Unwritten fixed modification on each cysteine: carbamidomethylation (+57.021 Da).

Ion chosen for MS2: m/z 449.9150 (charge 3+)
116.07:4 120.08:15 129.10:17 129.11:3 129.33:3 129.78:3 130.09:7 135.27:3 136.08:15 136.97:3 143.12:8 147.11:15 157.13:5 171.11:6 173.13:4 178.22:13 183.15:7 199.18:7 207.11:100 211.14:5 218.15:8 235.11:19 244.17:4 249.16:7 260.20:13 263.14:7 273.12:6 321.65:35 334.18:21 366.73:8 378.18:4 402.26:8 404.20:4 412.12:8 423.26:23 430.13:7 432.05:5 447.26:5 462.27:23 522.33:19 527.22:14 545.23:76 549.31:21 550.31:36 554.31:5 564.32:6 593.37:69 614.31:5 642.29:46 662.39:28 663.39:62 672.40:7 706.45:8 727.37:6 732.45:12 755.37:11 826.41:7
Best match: SREGDPLAVYLK, probability 0.99
PTMs: none; Calculated monoisotopic mass: 1346.7194 Da; Explained intensity: 51%; Bond coverage: 7 of 11; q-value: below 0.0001; Observed mass: 1346.723 Da
Peak assignments:
- 147.11: y1
- 260.20: y2
- 423.26: y3
- 522.33: y4
- 593.37: y5
- 706.45: y6
- 402.26: y7++
- 545.23: b5
- 273.12: b5++
- 642.29: b6
- 321.65: b6++
- 755.37: b7
- 378.18: b7++
- 826.41: b8
- 129.10: y1-H2O
- 130.09: y1-NH3
- 527.22: b5-H2O
- 727.37: a7
- 143.12: int(AV-CO)
- 171.11: int(AV)
- 183.15: int(PL-CO)
- 211.14: int(PL)
- 263.14: int(VY)
- 334.18: int(AVY)
- 447.26: int(LAVY)
- 136.08: imm Y

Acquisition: Enzyme: trypsin. Setup: Orbitrap Fusion Lumos, HCD.